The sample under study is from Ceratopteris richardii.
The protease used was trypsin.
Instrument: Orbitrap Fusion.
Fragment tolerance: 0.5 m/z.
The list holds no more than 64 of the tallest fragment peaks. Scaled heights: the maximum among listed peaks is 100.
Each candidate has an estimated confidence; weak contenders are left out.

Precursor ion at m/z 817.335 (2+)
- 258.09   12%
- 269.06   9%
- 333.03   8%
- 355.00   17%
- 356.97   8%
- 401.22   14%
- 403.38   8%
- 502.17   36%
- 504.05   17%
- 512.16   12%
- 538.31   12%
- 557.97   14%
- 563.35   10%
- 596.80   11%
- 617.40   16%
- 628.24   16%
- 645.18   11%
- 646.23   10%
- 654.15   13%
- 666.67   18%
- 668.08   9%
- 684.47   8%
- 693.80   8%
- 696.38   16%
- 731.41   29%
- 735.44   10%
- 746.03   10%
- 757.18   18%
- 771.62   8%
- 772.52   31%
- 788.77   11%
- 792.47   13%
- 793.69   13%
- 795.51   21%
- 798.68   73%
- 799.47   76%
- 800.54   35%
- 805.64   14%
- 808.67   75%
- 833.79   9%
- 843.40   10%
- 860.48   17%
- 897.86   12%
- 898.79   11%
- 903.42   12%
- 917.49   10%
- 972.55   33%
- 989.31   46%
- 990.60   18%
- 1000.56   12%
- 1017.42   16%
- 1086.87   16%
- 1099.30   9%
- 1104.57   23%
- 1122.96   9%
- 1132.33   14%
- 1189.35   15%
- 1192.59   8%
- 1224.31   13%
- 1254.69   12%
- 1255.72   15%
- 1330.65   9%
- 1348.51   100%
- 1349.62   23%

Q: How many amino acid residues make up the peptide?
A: 14 amino acid residues.

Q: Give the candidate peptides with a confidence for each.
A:
  WVDEDEENDGPSNK - confident

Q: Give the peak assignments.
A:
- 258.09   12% a2+
- 269.06   9% n/a
- 333.03   8% n/a
- 355.00   17% n/a
- 356.97   8% n/a
- 401.22   14% b3+
- 403.38   8% n/a
- 502.17   36% y5+
- 504.05   17% n/a
- 512.16   12% b4-H2O+
- 538.31   12% n/a
- 557.97   14% n/a
- 563.35   10% n/a
- 596.80   11% n/a
- 617.40   16% y6+ or a5+
- 628.24   16% n/a
- 645.18   11% b5+
- 646.23   10% n/a
- 654.15   13% n/a
- 666.67   18% n/a
- 668.08   9% n/a
- 684.47   8% n/a
- 693.80   8% n/a
- 696.38   16% n/a
- 731.41   29% y7+
- 735.44   10% n/a
- 746.03   10% n/a
- 757.18   18% n/a
- 771.62   8% n/a
- 772.52   31% n/a
- 788.77   11% n/a
- 792.47   13% n/a
- 793.69   13% n/a
- 795.51   21% n/a
- 798.68   73% n/a
- 799.47   76% n/a
- 800.54   35% n/a
- 805.64   14% n/a
- 808.67   75% precursor-H2O++
- 833.79   9% n/a
- 843.40   10% y8-NH3+
- 860.48   17% y8+
- 897.86   12% n/a
- 898.79   11% n/a
- 903.42   12% b7+
- 917.49   10% n/a
- 972.55   33% n/a
- 989.31   46% y9+
- 990.60   18% n/a
- 1000.56   12% n/a
- 1017.42   16% b8+
- 1086.87   16% n/a
- 1099.30   9% n/a
- 1104.57   23% y10+
- 1122.96   9% n/a
- 1132.33   14% b9+
- 1189.35   15% b10+
- 1192.59   8% n/a
- 1224.31   13% n/a
- 1254.69   12% n/a
- 1255.72   15% n/a
- 1330.65   9% y12-H2O+
- 1348.51   100% y12+
- 1349.62   23% y12+ isotope

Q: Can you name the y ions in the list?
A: y5, y7, y8, y9, y10 and y12.

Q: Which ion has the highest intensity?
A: You are looking at y12+ at m/z 1348.51, which corresponds to the last 12 residues (DEDEENDGPSNK), charge 1+.